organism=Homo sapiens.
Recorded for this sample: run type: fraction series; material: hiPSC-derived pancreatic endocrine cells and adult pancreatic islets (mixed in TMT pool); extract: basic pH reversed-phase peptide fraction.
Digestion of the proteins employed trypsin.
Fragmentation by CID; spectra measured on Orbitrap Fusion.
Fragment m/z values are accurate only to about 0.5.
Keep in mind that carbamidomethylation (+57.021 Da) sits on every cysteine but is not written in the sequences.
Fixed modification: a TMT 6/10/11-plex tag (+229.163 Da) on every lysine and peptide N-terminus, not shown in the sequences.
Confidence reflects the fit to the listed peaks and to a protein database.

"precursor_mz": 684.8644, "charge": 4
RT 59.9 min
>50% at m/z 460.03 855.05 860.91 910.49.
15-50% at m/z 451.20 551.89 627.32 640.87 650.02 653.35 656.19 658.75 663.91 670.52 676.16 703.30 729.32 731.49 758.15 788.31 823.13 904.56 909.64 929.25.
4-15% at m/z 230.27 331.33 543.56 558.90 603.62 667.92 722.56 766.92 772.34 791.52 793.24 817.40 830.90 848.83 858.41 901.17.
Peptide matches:
1. QQQDEAYLASLRADQEKER	high, 99%
Elemental formula: C110[13C]8H192N32[15N]2O40; Calculated monoisotopic mass: 2735.4244 Da; Precursor error: +1.5 ppm; Explained intensity: 36%; Bonds covered: 9 of 18; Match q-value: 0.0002; Source protein: FAS-associated factor 2 (FAF2, Q96CS3); Location: 291-309; Organism: Homo sapiens; Measured neutral mass: 2735.428 Da; Residues the ladder does not order: Q1-D4, A9-R12, A13-D14, Q15-E16, K17-E18
Fragment assignments: 331.33 = y3^2 +KER; 460.03 = y5^2 +QE; 766.92 = y11^2; 823.13 = y12^2 +L; 904.56 = y13^2 +Y; 627.32 = y14^3 +A; 729.32 = b4; 858.41 = b5 +E; 929.25 = b6 +A; 817.40 = b12^2; 909.64 = b14^2 +AD; 855.05 = b18^3; 772.34 = y4-H2O; 603.62 = y13^3 or b8^2